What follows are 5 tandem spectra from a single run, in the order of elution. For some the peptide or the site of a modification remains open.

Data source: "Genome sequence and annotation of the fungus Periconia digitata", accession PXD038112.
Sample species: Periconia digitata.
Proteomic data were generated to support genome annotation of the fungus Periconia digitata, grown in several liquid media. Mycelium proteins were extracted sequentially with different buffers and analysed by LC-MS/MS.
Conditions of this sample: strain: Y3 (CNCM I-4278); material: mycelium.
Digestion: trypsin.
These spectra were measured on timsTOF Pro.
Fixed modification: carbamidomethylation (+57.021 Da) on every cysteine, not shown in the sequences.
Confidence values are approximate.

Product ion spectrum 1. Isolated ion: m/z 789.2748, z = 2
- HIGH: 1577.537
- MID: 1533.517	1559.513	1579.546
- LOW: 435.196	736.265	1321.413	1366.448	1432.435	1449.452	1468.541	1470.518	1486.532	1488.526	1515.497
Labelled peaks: 1577.54 [precursor]; 435.20 [y(3)]
Candidate: VDCTEEQDLCQK plus an iron(III) ion in place of three protons (+52.911 Da), site not determined (0.40)

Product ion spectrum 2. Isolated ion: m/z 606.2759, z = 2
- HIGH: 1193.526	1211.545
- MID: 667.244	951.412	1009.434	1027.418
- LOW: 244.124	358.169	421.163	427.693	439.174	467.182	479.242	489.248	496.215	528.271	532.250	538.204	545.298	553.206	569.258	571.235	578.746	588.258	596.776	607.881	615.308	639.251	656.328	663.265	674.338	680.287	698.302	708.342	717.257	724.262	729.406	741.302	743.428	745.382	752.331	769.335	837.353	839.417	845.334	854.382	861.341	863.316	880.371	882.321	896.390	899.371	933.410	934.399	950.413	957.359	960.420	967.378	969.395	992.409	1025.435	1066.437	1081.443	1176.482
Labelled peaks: 1211.55 [precursor]; 667.24 [b(6)]; 951.41 [b(9)]; 1027.42 [y(9)]; 545.30 [y(5)]; 724.26 [b(7)]; 880.37 [y(8)-H2O]; 837.35 [b(8)]; 639.25 [a(6)]; 698.30 [y(6)]; 769.34 [y(7)]; 528.27 [y(5)-NH3]; 680.29 [y(6)-H2O]; 244.12 [y(2)-NH3]; 358.17 [y(3)-NH3]
Candidate: ALEEAEGLNNK plus an aluminium ion in place of three protons (+23.958 Da), site not determined (0.90)

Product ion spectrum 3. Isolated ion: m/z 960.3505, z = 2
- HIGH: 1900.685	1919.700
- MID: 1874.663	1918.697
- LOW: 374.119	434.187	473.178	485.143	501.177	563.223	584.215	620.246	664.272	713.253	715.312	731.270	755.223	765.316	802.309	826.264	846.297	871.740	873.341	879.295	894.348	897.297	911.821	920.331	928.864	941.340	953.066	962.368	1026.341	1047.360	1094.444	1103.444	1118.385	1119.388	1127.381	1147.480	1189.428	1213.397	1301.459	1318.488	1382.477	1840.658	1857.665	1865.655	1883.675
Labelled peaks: -
Candidate: unidentified

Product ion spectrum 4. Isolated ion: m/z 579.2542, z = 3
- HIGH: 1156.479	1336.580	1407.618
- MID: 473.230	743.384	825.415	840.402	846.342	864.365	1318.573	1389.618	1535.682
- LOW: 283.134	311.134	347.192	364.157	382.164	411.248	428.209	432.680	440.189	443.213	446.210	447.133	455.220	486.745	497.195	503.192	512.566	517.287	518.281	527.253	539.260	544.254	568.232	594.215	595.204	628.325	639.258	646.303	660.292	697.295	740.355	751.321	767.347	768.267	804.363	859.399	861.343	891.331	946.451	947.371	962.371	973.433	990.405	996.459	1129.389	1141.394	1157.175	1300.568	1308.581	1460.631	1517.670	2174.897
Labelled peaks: 1336.58 [y(13)]; 1407.62 [y(14)]; 1535.68 [y(16)]; 1318.57 [y(13)-H2O]; 743.38 [y(7)]; 1389.62 [y(14)-H2O]; 840.40 [y(8)-NH3]; 311.13 [b(4)-H2O]; 382.16 [b(5)-H2O]; 1517.67 [y(16)-H2O]; 1460.63 [b(16)]; 512.57 [y(16)+++]; 628.33 [y(6)-H2O]; 660.29 [y(13)-NH3++]; 861.34 [b(10)-H2O]; 347.19 [y(3)]; 517.29 [y(5)]
Candidate: EAGAAPEASANPEAVAEK with an aluminium ion in place of three protons (+23.958 Da) (unlocalised) (0.40)

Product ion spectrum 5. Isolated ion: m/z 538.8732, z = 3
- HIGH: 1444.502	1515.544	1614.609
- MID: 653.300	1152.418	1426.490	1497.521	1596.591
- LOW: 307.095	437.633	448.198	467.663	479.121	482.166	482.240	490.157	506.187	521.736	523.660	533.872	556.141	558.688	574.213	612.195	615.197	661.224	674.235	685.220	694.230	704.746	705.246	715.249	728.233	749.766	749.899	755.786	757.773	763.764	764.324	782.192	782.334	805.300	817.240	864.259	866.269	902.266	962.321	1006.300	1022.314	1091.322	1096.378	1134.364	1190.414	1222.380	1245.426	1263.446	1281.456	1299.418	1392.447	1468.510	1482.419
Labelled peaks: 1515.54 [y(13)]; 1444.50 [y(12)]; 1614.61 [precursor]; 1497.52 [y(13)-H2O]; 1426.49 [y(12)-H2O]; 1152.42 [y(10)]; 653.30 [y(6)]; 1281.46 [y(11)]; 962.32 [b(8)]; 1263.45 [y(11)-H2O]; 482.24 [y(4)]; 749.77 [y(13)-NH3++]; 1190.41 [b(11)]; 1468.51 [b(13)]; 817.24 [y(7)-H2O]
Candidate: VAYEGPYEGNGMFK with an iron(III) ion in place of three protons (+52.911 Da) (unlocalised) (0.90)